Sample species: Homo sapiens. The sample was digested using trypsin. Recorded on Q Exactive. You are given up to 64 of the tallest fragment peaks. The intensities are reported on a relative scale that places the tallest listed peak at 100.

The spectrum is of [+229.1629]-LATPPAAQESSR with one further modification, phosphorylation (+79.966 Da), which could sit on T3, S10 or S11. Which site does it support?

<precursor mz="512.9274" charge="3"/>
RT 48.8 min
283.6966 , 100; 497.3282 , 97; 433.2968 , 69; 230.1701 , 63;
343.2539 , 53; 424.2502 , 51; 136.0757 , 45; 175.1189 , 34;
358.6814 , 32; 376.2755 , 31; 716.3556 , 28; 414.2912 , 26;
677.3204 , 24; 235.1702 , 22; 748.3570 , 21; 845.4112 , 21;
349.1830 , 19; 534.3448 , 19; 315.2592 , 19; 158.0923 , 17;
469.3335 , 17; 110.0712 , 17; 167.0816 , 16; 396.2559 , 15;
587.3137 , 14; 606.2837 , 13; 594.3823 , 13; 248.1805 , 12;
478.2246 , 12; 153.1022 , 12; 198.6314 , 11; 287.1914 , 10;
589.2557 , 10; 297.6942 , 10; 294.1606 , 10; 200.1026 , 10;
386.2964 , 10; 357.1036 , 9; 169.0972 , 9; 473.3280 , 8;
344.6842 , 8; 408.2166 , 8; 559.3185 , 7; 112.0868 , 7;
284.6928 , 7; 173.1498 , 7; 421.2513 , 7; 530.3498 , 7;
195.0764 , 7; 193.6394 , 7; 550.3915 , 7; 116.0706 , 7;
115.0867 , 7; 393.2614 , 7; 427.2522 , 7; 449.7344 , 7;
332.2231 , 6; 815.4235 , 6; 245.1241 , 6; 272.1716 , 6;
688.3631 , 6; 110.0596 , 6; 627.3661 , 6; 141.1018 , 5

The observation of y6 at 677.3204, y7 at 748.3570 and y8 at 845.4112 is consistent with T3 and inconsistent with S10. y6 at 677.3204, y7 at 748.3570 and y8 at 845.4112: consistent with T3, not with S11. The location is T3: [+229.1629]-LAT[+79.9663]PPAAQESSR.

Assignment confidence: very strong
Labelled peaks:
497.3282: b3-H3PO4
230.1701: tag ion
343.2539: b1
175.1189: y1
414.2912: b2
677.3204: y6
748.3570: y7
845.4112: y8
349.1830: y3
315.2592: a1
158.0923: y1-NH3
606.2837: y5
594.3823: b4-H3PO4
478.2246: y4
589.2557: y5-NH3
386.2964: a2
112.0868: imm(R-NH3)
245.1241: y2-NH3